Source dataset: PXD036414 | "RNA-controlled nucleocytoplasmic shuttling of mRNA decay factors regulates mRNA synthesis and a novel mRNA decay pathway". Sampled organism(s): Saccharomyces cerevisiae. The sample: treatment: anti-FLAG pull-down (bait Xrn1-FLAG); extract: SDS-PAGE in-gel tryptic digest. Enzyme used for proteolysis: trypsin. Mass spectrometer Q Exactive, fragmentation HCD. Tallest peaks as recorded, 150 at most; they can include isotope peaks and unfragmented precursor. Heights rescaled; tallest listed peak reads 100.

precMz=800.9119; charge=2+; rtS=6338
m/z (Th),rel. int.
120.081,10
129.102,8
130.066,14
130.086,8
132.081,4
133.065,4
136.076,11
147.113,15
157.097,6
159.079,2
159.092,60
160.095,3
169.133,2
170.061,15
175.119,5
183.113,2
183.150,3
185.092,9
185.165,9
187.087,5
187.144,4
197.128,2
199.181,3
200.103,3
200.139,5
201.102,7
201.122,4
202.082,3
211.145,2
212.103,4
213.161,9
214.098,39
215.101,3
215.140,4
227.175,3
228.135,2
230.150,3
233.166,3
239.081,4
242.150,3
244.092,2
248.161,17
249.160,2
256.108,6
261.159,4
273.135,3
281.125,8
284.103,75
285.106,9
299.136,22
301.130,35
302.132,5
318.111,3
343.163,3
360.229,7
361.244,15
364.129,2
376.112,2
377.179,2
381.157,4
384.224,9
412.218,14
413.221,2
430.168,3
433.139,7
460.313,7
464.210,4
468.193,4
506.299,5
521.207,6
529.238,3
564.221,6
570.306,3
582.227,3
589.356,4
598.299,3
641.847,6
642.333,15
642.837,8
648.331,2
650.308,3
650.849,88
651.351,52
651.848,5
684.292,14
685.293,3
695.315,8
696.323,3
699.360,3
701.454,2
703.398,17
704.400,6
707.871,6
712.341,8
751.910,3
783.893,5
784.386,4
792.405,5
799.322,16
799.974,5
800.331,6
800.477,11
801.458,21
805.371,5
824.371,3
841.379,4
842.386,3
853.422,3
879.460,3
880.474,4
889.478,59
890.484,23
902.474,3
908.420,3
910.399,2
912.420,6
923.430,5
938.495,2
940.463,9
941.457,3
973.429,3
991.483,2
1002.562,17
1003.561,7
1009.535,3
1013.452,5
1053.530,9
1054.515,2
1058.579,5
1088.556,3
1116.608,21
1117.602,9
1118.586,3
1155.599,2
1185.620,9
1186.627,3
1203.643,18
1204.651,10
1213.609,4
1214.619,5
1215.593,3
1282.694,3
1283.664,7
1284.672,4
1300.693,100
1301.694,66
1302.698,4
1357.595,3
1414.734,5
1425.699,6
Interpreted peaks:
147.11  y1 +K
248.16  y2 +T
361.24  y3 +I
460.31  y4 +V
589.36  y5 +E
703.40  y6 +N
889.48  y7 +W
1002.56  y8 +I
1116.61  y9 +N
1203.64  y10 +S
1300.69  y11 +P
650.85  y11²⁺
1414.73  y12 +N
707.87  y12²⁺
301.13  b2 +WN
712.34  b6
129.10  y1-H2O
130.09  y1-NH3
230.15  y2-H2O
1185.62  y10-H2O
1283.66  y11-NH3
641.85  y11-H2O²⁺
642.33  y11-NH3²⁺
699.36  y12-NH3²⁺
284.10  b2-NH3
381.16  b3-NH3
468.19  b4-NH3
582.23  b5-NH3
695.32  b6-NH3
273.14  a2
792.41  parent-NH3²⁺
157.10  int(PS-CO)
185.09  int(PS)
185.17  int(VI-CO)
187.14  int(IT-CO)
197.13  int(IT-H2O)
200.14  int(NI-CO)
202.08  int(SN)
212.10  int(NP)
213.16  int(VI)
215.14  int(IT)
228.14  int(NI)
244.09  int(NE)
281.13  int(NPS-H2O)
299.14  int(NPS)
343.16  int(NEV)
412.22  int(PSNI)
529.24  int(WNEV)
598.30  int(PSNIW)
159.09  imm. W
160.10  imm. W isotope
285.11  b2-NH3 isotope
302.13  b2 isotope
413.22  int(PSNI) isotope
642.84  y11-NH3²⁺ isotope
651.35  y11²⁺ isotope
651.85  y11²⁺ 2nd isotope
696.32  b6-NH3 isotope
704.40  y6 isotope
890.48  y7 isotope
1003.56  y8 isotope
1117.60  y9 isotope
1186.63  y10-H2O isotope
1204.65  y10 isotope
1284.67  y11-NH3 isotope
1301.69  y11 isotope
1302.70  y11 2nd isotope
Hits: {"WNPSNIWNEVITK": 0.99}
PTMs: none
Elemental formula: C74H109N19O21
Calculated mass: 1599.8045 Da
Mass error: +2.9 ppm
Share of listed intensity explained: 69%
Bonds covered: 12 of 12
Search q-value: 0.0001
Species: Saccharomyces cerevisiae
Precursor neutral mass: 1599.809 Da
Residues the ladder does not order: none